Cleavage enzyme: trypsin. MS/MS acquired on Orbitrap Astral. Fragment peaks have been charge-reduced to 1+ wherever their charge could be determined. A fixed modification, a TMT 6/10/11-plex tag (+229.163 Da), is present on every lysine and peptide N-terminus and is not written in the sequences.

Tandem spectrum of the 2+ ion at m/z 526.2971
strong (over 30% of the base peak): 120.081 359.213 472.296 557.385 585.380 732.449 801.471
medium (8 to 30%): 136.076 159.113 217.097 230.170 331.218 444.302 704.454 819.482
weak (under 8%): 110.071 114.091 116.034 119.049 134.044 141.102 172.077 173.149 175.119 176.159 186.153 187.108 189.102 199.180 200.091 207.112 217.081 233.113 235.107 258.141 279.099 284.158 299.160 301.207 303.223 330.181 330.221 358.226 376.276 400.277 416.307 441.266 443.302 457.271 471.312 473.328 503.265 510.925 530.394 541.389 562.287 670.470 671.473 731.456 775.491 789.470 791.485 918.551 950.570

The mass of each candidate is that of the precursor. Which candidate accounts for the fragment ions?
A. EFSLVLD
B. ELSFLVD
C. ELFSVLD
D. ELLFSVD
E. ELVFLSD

D, that is, ELLFSVD. The matched b and y ions number 3 for A, 6 for B, 4 for C, 8 for D and 4 for E.

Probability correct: 98%
Peaks accounted for: 585.380 [b3], 472.296 [b2], 120.081 [Imm-F], 359.213 [b1], 732.449 [b4], 801.471 [b5-H2O], 557.385 [a3], 444.302 [a2], 819.482 [b5], 159.113 [internal SV-CO], 230.170 [intact tag], 331.218 [a1], 217.097 [internal FS-H2O], 704.454 [a4], 233.113 [y2], 187.108 [internal SV], 134.044 [y1], 791.485 [a5], 235.107 [internal FS], 207.112 [internal FS-CO], 562.287 [y5-H2O], 116.034 [y1-H2O], 918.551 [b6]